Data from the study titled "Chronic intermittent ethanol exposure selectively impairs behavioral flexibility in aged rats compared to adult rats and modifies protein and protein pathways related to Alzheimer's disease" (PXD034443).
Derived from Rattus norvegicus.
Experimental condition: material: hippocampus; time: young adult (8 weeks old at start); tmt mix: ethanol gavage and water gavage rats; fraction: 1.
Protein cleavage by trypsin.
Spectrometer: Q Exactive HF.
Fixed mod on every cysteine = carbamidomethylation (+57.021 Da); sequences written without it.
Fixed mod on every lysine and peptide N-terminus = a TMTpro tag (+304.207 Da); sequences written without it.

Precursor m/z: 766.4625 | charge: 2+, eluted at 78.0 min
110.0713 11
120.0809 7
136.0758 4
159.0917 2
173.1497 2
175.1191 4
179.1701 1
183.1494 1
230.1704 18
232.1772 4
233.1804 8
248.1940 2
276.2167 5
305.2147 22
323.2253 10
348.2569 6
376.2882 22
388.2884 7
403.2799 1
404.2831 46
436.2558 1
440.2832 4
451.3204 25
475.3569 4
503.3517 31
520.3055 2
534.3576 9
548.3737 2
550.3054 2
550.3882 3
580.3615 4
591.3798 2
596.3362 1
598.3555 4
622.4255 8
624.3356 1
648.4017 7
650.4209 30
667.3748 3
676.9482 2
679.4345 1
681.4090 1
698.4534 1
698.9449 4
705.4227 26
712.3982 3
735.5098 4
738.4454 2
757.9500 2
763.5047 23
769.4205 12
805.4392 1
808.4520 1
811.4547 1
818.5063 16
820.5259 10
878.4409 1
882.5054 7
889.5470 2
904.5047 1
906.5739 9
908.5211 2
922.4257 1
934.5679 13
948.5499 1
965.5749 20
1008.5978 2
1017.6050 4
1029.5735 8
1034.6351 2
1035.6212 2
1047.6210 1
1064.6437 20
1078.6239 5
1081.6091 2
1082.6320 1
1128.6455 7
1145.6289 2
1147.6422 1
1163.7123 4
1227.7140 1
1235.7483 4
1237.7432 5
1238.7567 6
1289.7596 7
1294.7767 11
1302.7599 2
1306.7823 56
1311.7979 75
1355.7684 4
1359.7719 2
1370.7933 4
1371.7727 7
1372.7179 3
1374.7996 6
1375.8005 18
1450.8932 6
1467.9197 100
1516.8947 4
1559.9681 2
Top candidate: VVFLGNM[Oxidation]K, probability 99%
Chemical formula: C58[13C]14H120N12[15N]4O17S | Mass error: +1.0 ppm | Intensity explained: 45% | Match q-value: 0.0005 | Organism: Rattus norvegicus | Residues whose order the peaks leave open: none
Peak annotations: immonium F 120.0809; whole tag 305.2147; a1 376.2882; b1 404.2831; y1 451.3204; a2 475.3569; b2 503.3517; y2-64 534.3576; y2 598.3555; a3 622.4255; y3-64 648.4017; b3 650.4209; y4-64 705.4227; y3 712.3982; a4 735.5098; precursor-17^2 757.9500; b4 763.5047; y4 769.4205; y5-64 818.5063; b5 820.5259; y5 882.5054; a6 906.5739; b6 934.5679; y6-64 965.5749; b7-64 1017.6050; y6 1029.5735; y7-64 1064.6437; b7 1081.6091; y7 1128.6455